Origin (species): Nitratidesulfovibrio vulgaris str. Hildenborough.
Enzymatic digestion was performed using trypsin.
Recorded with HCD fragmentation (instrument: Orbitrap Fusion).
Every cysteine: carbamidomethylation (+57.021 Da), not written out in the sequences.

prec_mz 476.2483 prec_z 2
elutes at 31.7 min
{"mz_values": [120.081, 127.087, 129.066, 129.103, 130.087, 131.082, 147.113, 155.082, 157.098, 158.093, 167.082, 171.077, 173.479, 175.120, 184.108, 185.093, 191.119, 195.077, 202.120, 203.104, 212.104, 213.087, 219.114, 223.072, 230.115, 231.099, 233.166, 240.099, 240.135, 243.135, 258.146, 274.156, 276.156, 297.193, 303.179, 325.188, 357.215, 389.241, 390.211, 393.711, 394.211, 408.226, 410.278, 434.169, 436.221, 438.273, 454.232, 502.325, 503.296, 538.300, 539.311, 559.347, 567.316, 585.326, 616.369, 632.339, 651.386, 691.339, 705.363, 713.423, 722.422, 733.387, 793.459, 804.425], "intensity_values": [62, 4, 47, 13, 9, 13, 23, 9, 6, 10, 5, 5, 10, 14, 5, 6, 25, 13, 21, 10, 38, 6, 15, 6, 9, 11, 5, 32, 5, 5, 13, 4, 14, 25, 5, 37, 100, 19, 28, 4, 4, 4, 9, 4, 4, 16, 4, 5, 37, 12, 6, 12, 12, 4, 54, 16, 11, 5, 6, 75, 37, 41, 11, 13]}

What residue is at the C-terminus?
Arginine (R)

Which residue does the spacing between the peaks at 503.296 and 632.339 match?
The residue mass of glutamate (E) is 129.043, which matches the gap of 129.043.

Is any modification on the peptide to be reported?
Negative.

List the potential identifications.
FATELSAGR, probability 99%

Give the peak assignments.
175.12 y(1) +R; 303.18 y(3) +AG; 390.21 y(4) +S; 503.30 y(5) +L; 632.34 y(6) +E; 733.39 y(7) +T; 804.43 y(8) +A; 219.11 b(2) +FA; 158.09 y(1)-NH3; 393.71 y(8)-H2O++; 191.12 a(2); 120.08 F immonium

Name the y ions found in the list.
y1, y3, y4, y5, y6, y7 and y8.